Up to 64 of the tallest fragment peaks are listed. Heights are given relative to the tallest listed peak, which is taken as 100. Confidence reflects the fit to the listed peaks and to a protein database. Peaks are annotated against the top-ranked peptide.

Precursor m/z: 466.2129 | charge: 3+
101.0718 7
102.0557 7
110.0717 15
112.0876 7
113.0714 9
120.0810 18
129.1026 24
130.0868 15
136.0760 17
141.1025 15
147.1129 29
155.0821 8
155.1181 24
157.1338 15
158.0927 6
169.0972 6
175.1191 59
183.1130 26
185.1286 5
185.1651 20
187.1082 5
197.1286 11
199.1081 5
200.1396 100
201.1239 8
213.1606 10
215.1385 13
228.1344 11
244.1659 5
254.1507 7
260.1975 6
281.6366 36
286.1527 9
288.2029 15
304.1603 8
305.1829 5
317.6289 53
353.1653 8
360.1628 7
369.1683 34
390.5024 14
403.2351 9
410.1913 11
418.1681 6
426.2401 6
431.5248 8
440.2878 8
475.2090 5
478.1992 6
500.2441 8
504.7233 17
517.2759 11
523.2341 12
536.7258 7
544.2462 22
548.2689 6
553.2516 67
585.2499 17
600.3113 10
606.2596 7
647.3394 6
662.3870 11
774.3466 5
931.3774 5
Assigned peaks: 175.12 y1; 304.16 y2; 403.24 y3; 517.28 y4; 536.73 y9++; 585.25 y10++; 390.50 y10+++; 228.13 b2; 158.09 y1-NH3; 286.15 y2-H2O; 500.24 y4-NH3; 600.31 y5-CH4SO; 504.72 y9-CH4SO++; 553.25 y10-CH4SO++; 200.14 a2; 254.15 internal PGV; 102.06 imm E; 112.09 imm R-NH3
Likeliest peptide: NIPGVDVM[+15.9949]NVER + a calcium ion in place of two protons (+37.947 Da) (site open) - medium; alternatively NIP[+15.9949]GVDVMNVER, carrying a calcium ion in place of two protons (+37.947 Da) at an undetermined site - very low
Organism: Caenorhabditis elegans

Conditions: Species listed for the study: Caenorhabditis elegans and Homo sapiens. enzyme=trypsin. The fragmentation method was HCD, and the measurements were made on Q Exactive HF.